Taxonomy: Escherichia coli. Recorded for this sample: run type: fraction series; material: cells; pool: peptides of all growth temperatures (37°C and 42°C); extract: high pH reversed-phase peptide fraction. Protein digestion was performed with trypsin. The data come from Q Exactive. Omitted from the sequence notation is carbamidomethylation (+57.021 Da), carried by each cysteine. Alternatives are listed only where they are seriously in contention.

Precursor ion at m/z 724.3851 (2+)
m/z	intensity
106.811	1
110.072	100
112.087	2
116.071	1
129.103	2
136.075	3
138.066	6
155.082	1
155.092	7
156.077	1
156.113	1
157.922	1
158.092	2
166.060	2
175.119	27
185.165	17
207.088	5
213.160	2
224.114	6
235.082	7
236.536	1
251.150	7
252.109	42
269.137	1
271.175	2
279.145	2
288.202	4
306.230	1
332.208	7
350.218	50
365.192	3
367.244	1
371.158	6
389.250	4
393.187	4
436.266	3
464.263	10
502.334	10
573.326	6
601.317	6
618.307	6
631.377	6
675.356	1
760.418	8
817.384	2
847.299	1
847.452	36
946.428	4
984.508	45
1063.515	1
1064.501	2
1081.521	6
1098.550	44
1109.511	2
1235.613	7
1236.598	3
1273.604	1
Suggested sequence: VLHNHSEELTLR (0.99)
Mods: none; Molecular formula: C62H102N20O20; Error: -1.6 ppm; Explained intensity: 87%; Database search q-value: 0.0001; Neutral mass: 1446.756 Da
Labelled peaks:
  110.072 imm H
  112.087 imm R-NH3
  158.092 y1-NH3
  175.119 y1
  185.165 a2
  213.160 b2
  224.114 int(HN-CO)
  251.150 int(LH)
  252.109 int(HN)
  271.175 y2-NH3
  288.202 y2
  332.208 b3-H2O
  350.218 b3
  365.192 int(LHN)
  389.250 y3
  436.266 a4
  464.263 b4
  502.334 y4
  573.326 a5
  601.317 b5
  618.307 y10^2
  631.377 y5
  760.418 y6
  847.452 y7
  946.428 b8
  984.508 y8
  1081.521 y9-NH3
  1098.550 y9
  1235.613 y10